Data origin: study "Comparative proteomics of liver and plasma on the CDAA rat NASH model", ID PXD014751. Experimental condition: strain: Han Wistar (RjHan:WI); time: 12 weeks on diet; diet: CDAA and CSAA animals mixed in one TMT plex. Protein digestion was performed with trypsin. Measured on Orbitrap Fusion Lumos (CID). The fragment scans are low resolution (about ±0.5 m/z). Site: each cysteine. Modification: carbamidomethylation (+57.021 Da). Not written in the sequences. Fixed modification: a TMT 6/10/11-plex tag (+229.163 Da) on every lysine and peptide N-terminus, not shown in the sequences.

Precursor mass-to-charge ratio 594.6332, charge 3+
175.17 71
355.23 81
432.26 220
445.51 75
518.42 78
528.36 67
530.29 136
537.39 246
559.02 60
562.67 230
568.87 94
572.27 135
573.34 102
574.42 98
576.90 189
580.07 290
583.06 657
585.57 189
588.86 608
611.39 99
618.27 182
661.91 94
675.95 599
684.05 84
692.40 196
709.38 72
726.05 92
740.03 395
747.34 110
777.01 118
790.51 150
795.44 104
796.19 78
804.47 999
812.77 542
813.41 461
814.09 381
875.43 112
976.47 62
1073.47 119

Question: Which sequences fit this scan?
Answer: {"WRHPTQEGEQER": 0.99}

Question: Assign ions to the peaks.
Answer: 804.47 = b11++, 583.06 = b7++, 588.86 = precursor-H2O+++, 675.95 = b9++, 740.03 = b10++, 537.39 = y9++, 432.26 = y3+, 692.40 = b3-NH3+, 618.27 = y5+, 572.27 = b2+, 1073.47 = y9+, 875.43 = y7+, 747.34 = y6+, 795.44 = b11-H2O++, 611.39 = b8++, 684.05 = y11++, 355.23 = b3++, 518.42 = b6++, 709.38 = b3+, 175.17 = y1+, 528.36 = y9-H2O++, 976.47 = y8+